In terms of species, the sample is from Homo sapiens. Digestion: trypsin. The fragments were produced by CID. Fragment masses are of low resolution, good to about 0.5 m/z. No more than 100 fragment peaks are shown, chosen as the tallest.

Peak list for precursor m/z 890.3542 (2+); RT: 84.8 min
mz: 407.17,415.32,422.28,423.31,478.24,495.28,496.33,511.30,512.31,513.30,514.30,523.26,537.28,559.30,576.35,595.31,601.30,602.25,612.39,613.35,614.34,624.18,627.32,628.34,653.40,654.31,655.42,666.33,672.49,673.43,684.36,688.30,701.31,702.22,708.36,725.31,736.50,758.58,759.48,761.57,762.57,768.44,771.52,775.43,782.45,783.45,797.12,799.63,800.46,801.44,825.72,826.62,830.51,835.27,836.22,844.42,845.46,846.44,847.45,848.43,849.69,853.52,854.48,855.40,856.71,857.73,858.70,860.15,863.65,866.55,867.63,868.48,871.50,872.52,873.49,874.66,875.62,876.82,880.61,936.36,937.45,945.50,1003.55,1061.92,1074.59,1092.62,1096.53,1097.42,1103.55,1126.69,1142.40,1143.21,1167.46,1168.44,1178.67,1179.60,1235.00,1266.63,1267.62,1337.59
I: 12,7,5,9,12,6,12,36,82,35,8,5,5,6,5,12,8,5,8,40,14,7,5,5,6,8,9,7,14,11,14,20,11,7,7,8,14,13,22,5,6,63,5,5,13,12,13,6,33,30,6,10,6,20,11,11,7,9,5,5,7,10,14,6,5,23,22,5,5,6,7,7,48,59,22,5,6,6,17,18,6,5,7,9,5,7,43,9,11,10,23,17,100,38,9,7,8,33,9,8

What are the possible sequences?
EDPTAVAC[Carbamidomethyl]TFSC[Carbamidomethyl]M[Oxidation]M[Oxidation]K
Confidence: 0.99

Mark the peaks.
a4 = 415.32, y3-H2O = 423.31, b5-H2O = 496.33, b6-H2O = 595.31, y4 = 601.30, b6 = 613.35, b6 M+1 = 614.34, b7-H2O = 666.33, b7 = 684.36, y5 = 688.30, y13++ = 768.44, y6 = 835.27, y6 M+1 = 836.22, b8 = 844.42, b8 M+1 = 845.46, y7 = 936.36, y7 M+1 = 937.45, b9 = 945.50, b10-H2O = 1074.59, b10 = 1092.62, y8 = 1096.53, y8 M+1 = 1097.42, y9 = 1167.46, y9 M+1 = 1168.44, y10 = 1266.63, y10 M+1 = 1267.62, y11 = 1337.59

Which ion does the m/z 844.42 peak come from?
At m/z 844.42 the ion is b8, which denotes the first 8 residues (EDPTAVAC), charge 1+.

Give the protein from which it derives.
Coatomer subunit gamma-1 (COPG1, Q9Y678), residues 715 to 729.

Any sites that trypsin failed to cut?
No missed sites.

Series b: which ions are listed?
b6, b7, b8, b9 and b10.